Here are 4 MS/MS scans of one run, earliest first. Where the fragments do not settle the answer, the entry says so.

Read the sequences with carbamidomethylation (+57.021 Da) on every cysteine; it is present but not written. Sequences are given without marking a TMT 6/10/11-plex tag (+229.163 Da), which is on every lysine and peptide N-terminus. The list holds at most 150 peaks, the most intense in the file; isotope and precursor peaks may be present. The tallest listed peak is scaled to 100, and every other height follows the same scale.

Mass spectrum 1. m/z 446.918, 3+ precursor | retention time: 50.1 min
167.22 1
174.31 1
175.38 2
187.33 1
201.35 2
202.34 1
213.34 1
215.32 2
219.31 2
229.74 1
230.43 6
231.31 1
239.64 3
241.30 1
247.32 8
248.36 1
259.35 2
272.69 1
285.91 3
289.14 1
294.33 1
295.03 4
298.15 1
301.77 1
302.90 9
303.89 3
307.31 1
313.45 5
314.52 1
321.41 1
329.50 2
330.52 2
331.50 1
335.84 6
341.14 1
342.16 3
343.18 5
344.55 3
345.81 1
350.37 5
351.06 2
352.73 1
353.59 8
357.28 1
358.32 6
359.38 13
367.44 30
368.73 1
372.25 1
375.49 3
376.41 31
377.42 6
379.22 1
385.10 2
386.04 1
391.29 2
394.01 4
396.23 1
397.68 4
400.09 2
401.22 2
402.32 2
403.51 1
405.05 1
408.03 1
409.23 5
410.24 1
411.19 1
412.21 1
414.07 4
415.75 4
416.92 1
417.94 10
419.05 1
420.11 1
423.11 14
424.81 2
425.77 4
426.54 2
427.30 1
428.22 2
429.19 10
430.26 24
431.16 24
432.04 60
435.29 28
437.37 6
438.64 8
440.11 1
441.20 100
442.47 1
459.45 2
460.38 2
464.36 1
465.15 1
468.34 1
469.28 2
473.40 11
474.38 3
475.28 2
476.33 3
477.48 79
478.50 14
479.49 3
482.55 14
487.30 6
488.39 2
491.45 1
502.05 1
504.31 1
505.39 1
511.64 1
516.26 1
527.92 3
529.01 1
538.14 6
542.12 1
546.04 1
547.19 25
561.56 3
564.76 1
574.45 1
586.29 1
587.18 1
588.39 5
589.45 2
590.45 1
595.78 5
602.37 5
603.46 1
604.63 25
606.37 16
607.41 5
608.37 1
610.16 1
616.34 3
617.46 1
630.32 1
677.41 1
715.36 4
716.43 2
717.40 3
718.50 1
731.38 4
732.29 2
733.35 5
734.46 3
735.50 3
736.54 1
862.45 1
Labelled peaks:
359.38 b1 or y1-NH3
367.44 b5(2+)
376.41 y1
377.42 y1+i
423.11 b6-H2O(2+)
430.26 a2
432.04 b6(2+)
473.40 b7-H2O(2+)
477.48 y2
478.50 y2+i
606.37 y3
607.41 y3+i
733.35 b5
Proposed peptide: EVM(+15.99)GAETK (moderate, 75%)

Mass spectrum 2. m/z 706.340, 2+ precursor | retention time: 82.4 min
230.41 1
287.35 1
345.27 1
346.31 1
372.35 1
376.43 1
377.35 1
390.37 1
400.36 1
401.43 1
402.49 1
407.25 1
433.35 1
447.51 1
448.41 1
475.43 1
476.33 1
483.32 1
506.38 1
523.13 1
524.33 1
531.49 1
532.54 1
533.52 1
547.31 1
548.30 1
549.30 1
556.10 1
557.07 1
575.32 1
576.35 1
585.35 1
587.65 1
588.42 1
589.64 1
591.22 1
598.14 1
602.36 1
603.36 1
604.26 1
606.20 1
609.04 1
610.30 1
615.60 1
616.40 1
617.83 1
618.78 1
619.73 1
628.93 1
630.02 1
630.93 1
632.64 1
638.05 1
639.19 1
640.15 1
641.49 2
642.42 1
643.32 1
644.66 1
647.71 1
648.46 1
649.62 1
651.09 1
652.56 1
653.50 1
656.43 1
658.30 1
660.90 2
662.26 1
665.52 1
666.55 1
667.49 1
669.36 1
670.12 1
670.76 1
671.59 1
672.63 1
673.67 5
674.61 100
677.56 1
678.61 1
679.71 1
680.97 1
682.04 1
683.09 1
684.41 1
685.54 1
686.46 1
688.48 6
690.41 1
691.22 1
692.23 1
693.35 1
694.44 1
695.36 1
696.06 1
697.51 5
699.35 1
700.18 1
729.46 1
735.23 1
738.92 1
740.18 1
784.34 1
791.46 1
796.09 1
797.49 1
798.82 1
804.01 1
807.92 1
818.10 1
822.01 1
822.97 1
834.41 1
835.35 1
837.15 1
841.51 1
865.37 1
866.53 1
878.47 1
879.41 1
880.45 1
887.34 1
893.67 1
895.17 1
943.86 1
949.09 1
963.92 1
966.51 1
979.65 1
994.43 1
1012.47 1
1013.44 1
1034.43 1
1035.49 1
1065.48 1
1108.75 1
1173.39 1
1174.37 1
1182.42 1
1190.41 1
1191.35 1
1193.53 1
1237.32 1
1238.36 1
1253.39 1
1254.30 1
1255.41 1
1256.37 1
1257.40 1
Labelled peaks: nothing assigned
Proposed peptide: unassigned

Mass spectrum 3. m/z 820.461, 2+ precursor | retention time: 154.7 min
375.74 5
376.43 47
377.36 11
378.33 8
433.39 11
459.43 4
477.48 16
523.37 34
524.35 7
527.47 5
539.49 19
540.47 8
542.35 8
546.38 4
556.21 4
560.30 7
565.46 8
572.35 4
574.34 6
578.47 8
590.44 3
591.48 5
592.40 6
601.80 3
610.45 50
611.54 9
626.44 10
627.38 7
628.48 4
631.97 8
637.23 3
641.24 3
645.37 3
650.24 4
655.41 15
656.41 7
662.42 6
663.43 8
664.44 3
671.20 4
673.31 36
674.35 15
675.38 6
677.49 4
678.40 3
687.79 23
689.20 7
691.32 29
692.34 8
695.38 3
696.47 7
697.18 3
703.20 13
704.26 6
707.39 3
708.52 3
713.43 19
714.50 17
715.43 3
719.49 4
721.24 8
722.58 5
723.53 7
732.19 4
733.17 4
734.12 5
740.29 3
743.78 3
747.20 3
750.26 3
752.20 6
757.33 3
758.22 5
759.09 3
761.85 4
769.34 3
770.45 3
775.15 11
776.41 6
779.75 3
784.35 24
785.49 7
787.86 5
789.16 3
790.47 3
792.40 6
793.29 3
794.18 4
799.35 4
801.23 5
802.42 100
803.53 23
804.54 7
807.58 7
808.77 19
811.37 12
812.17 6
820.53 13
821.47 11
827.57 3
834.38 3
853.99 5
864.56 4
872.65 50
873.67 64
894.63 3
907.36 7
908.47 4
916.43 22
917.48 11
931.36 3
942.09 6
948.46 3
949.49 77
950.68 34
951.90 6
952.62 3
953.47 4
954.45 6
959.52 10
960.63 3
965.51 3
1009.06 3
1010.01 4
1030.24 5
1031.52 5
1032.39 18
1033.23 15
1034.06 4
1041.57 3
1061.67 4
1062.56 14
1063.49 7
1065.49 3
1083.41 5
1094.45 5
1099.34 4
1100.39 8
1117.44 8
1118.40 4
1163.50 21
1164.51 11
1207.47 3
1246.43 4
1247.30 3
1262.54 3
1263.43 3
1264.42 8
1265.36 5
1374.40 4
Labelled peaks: nothing assigned
Proposed peptide: unassigned

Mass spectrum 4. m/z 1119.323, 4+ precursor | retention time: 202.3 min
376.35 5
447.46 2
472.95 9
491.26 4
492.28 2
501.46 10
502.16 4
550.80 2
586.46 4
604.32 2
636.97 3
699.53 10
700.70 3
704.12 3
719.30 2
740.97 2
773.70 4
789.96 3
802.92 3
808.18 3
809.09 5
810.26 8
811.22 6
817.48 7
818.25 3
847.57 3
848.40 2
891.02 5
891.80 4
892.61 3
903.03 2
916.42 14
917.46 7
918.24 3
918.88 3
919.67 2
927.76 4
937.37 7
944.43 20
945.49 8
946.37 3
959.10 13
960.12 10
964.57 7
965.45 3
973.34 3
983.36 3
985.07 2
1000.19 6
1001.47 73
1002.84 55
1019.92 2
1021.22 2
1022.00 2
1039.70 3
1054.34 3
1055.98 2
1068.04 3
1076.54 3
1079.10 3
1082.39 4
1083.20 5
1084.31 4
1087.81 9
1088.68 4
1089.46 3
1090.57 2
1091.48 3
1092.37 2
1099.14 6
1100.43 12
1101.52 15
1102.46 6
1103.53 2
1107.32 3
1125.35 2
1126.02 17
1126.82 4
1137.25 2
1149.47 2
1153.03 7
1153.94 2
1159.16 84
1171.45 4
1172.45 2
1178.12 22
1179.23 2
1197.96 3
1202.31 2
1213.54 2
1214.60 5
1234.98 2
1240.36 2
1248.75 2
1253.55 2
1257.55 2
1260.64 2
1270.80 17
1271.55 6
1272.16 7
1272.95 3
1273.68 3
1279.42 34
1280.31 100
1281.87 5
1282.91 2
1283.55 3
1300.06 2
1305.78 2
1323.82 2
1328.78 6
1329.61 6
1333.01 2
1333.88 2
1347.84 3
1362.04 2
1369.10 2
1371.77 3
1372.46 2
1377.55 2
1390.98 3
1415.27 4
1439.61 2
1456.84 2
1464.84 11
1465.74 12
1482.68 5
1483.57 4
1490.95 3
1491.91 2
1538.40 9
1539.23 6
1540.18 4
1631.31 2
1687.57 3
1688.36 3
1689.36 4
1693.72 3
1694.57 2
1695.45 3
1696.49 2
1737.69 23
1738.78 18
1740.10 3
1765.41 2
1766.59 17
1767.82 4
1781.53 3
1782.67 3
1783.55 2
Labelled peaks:
472.95 y6(2+)
491.26 y2
501.46 y7(2+)
604.32 y3
699.53 b5
700.70 b5+i
719.30 y4
944.43 y6
945.49 y6+i
959.10 y15(2+)
1001.47 y7
1100.43 y8
1270.80 b21-H2O(2+)
1279.42 b21(2+)
1464.84 b25(2+)
1538.40 b26(2+)
1737.69 b29(2+)
Proposed peptide: ALGDIPLSYLCDFSPQDLHSVPSSVM(+15.99)WLVGPQDLDK (very high, 98%)
PTMs: oxidation on M26; Elemental formula: C196[13C]8H315N45[15N]2O61S2; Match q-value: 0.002; Species: Mus musculus

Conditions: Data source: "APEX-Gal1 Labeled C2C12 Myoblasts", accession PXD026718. The biological source of the sample is Mus musculus. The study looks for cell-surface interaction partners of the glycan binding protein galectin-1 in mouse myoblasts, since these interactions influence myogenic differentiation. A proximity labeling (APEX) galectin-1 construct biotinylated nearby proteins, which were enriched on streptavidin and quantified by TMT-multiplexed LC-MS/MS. Experimental condition: strain: C2C12; material: myoblast cells; treatment: APEX-galectin-1 proximity labeling; extract: streptavidin enrichment of biotinylated proteins. Protease used: trypsin. For these measurements the instrument was Orbitrap Fusion and fragmentation was done by CID. MS2 resolution: low (0.5 m/z tolerance).